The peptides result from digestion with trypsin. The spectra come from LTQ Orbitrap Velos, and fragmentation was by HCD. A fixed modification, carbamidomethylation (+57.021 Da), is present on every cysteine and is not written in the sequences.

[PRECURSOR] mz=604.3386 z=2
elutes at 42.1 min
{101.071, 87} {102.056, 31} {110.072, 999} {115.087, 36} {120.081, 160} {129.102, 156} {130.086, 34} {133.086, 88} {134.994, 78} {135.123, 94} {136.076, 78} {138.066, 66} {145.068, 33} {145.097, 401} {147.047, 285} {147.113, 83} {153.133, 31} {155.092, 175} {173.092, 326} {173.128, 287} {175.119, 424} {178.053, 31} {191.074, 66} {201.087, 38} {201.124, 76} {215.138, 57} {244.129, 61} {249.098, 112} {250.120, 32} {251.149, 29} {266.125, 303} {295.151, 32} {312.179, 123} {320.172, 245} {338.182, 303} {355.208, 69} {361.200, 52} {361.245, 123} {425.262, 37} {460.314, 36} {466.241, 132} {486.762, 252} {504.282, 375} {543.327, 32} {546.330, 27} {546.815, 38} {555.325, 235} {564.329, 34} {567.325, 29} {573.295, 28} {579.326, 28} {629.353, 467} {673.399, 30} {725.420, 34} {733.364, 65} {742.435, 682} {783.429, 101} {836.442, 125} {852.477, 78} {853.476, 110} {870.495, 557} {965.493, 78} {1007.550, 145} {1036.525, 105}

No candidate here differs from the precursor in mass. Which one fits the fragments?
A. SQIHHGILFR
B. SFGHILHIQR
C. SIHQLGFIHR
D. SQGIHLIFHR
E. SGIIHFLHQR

SIHQLGFIHR, candidate C.

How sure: 99%
Annotation: 101.071 = immonium Q, 110.072 = immonium H, 120.081 = immonium F, 173.128 = a2, 175.119 = y1, 201.124 = b2, 251.149 = int(IH), 266.125 = int(HQ), 295.151 = y2-17, 312.179 = y2, 320.172 = b3-18, 338.182 = b3, 425.262 = y3, 466.241 = b4, 504.282 = y8^2+, 579.326 = b5, 629.353 = y5, 742.435 = y6, 853.476 = y7-17, 870.495 = y7, 1007.550 = y8